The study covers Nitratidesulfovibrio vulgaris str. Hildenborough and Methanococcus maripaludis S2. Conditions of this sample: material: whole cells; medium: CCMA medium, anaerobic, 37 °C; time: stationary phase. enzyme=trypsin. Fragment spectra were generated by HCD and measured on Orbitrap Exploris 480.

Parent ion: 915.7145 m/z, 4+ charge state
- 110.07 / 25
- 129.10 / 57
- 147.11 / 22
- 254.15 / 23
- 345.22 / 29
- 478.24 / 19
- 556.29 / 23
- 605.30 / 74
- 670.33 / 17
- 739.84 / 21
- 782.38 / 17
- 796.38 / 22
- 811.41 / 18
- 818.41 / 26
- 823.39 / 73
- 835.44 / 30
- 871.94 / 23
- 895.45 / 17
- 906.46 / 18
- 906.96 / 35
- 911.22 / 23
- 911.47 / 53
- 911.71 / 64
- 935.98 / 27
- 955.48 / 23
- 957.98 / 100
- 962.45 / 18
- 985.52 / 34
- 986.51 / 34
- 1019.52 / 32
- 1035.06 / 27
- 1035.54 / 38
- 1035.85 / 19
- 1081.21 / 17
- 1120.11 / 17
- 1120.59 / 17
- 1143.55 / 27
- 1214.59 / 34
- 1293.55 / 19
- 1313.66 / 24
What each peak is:
605.30  y(5)
911.71  prec-NH3(4+) M+1
129.10  y(1)-H2O
911.47  prec-NH3(4+)
1035.54  y(28)(3+)
1214.59  y(11)
986.51  b(18)-NH3(2+)
985.52  y(18)(2+)
1035.06  y(19)(2+)
935.98  y(17)(2+)
1143.55  y(10)
818.41  y(7)
110.07  imm H
1313.66  y(12)
254.15  b(3)-H2O
871.94  y(16)(2+)
911.22  prec-H2O(4+)
955.48  y(8)
556.29  b(5)
796.38  b(14)(2+)
147.11  y(1)
739.84  b(13)(2+)
478.24  y(8)(2+)
1293.55  b(11)
962.45  b(8)
1081.21  y(29)(3+)
1120.11  y(21)(2+)
670.33  b(6)
895.45  b(16)(2+)
Top hit: GTLFHNYETDDKGIVVKANMIVASTHNVPTMEK (99%)
PTMs: none
Bonds covered: 18 of 32
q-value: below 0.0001
Source protein: F420-non-reducing hydrogenase subunit alpha (vhuA, Q6LWL5)
Location: 375-407
Species: Methanococcus maripaludis
Measured neutral mass: 3658.829 Da